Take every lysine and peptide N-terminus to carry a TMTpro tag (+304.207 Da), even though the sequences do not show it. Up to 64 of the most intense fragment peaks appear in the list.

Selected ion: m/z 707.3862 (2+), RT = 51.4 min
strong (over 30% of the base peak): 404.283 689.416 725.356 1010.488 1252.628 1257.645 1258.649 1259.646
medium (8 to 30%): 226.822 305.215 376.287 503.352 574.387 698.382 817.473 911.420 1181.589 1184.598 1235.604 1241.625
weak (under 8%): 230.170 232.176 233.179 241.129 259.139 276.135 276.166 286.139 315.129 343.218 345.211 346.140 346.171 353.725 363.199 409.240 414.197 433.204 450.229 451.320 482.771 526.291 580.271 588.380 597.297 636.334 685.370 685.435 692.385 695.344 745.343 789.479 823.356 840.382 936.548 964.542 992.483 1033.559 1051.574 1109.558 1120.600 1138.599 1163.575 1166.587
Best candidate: VVADQFSSTR (99%)
Formula: C55[13C]7H101N15[15N]2O20 | Calculated monoisotopic mass: 1412.7584 Da | Error: -0.4 ppm | Matched intensity: 48% | Backbone bonds with an ion: 8 of 9 | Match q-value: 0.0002 | Protein: Penicillin-binding protein 1A (mrcA, Q6MRC8) | Organism: Bdellovibrio bacteriovorus | Order not shown by the fragments: T9-R10
Peaks accounted for: 259.139 = y2-17, 276.135 = internal-QF, 276.166 = y2, 286.139 = internal-VAD, 305.215 = intact tag, 315.129 = internal-ADQ, 346.171 = y3-17, 363.199 = y3, 376.287 = a1, 404.283 = b1, 414.197 = internal-VADQ, 433.204 = y4-17, 450.229 = y4, 503.352 = b2, 574.387 = b3, 580.271 = y5-17, 597.297 = y5, 689.416 = b4, 698.382 = prec-18^2, 725.356 = y6, 789.479 = a5, 817.473 = b5, 823.356 = y7-17, 840.382 = y7, 911.420 = y8, 936.548 = a6, 964.542 = b6, 992.483 = y9-18, 1010.488 = y9, 1033.559 = b7-18, 1051.574 = b7, 1120.600 = b8-18, 1138.599 = b8

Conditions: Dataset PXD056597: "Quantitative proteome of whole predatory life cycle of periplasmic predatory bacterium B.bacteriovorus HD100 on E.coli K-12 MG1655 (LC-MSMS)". Sampled organism(s): Bdellovibrio bacteriovorus HD100. The sample: strain: HD100 and K-12 MG1655; material: cell pellet; genotype: wild type; medium: Ca/HEPES buffer. Enzymatic digestion was performed using trypsin. Recorded on Orbitrap Fusion Lumos.